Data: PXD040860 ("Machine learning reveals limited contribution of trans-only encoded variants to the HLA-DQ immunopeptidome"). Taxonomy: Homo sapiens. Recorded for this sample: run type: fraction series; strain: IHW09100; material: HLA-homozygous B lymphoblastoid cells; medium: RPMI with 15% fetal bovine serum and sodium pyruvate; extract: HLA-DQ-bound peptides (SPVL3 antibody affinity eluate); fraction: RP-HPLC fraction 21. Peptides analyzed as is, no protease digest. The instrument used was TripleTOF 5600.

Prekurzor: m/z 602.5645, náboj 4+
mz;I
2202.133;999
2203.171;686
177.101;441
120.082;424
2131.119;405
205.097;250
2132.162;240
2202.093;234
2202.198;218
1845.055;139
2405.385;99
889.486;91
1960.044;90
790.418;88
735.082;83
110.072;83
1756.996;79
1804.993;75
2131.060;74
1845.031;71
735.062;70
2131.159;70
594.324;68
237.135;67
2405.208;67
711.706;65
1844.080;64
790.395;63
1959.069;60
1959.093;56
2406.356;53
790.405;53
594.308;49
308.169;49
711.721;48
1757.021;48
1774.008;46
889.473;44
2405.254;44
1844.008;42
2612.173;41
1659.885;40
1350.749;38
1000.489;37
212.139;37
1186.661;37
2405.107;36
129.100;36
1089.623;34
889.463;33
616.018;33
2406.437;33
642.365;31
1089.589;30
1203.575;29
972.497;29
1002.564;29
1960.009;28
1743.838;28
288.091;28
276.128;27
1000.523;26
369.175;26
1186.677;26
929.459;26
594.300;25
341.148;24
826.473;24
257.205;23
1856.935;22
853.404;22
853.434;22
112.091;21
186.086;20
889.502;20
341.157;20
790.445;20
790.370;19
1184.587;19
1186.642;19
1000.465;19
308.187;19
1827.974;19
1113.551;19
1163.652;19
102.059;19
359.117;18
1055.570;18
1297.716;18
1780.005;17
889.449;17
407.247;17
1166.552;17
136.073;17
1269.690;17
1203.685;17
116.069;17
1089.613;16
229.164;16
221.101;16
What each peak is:
Imm-H	110.072
Imm-F	120.082
a2	177.101
y2-H2O	186.086
b2	205.097
b3	276.128
y3	341.157
int. AGDD	359.117
b12-NH3 2+	594.300
y5	594.308
y21 3+	735.062
y7-NH3	790.405
y8-NH3	889.473
y9-NH3	1002.564
y10-NH3	1089.589
y11-NH3	1186.642
y11	1203.685
y12	1350.749
y15-NH3	1659.885
y16-NH3	1756.996
y16	1774.008
y17-NH3	1827.974
y17	1845.031
y18	1960.044
y20	2132.162
y21	2203.171
Leading candidate: GFAGDDAPRAVFPSIVGRPRHQG
Confidence: 90%
Mods: none | Molecular formula: C106H163N35O30 | Calculated mass: 2406.2305 Da | Cleavages seen: 9 of 22